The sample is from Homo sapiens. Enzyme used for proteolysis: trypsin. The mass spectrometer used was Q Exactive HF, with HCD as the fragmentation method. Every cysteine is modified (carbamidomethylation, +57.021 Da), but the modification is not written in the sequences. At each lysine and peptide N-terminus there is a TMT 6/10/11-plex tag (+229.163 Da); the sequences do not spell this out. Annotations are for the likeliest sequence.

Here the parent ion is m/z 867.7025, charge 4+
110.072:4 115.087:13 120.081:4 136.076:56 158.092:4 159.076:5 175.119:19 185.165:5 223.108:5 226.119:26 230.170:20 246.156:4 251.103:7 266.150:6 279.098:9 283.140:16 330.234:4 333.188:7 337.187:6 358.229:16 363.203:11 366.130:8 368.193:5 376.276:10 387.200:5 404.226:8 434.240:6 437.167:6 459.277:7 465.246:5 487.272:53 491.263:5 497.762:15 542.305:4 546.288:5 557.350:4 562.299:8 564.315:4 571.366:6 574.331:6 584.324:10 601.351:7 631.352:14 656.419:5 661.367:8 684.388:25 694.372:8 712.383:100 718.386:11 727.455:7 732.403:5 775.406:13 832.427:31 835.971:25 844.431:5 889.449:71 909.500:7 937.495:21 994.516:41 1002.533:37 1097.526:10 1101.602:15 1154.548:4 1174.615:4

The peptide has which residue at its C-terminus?
That is arginine (R).

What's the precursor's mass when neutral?
M = (m/z − 1.00728) × 4 = 3466.781 Da.

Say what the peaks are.
| m/z | ion |
|---|---|
| 175.119 | y1 |
| 246.156 | y2 |
| 333.188 | y3 |
| 404.226 | y4 |
| 574.331 | y6 |
| 631.352 | y7 |
| 718.386 | y8 |
| 775.406 | y9 |
| 832.427 | y10 |
| 889.449 | y11 |
| 1002.533 | y12 |
| 1101.602 | y13 |
| 358.229 | b1 |
| 487.272 | b2 |
| 584.324 | b3 |
| 712.383 | b4 |
| 937.495 | b6 |
| 994.516 | b7 |
| 158.092 | y1-NH3 |
| 387.200 | y4-NH3 |
| 694.372 | b4-H2O |
| 330.234 | a1 |
| 459.277 | a2 |
| 684.388 | a4 |
| 909.500 | a6 |
| 159.076 | internal AS |
| 223.108 | internal SY-CO |
| 226.119 | internal PQ |
| 251.103 | internal SY |
| 266.150 | internal PPA |
| 279.098 | internal YD |
| 283.140 | internal PQG |
| 337.187 | internal PPAA |
| 363.203 | internal PPPA |
| 366.130 | internal SYD |
| 368.193 | internal PAAGA |
| 434.240 | internal PPPAA |
| 437.167 | internal ASYD |
| 465.246 | internal PPAAGA |
| 491.263 | internal PPPAAG |
| 136.076 | Imm-Y |
| 230.170 | intact tag |

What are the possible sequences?
  QEPQPQGPPPAAGAVASYDYLVIGGGSGGLASAR, 0.99

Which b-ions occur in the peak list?
b1, b2, b3, b4, b6 and b7.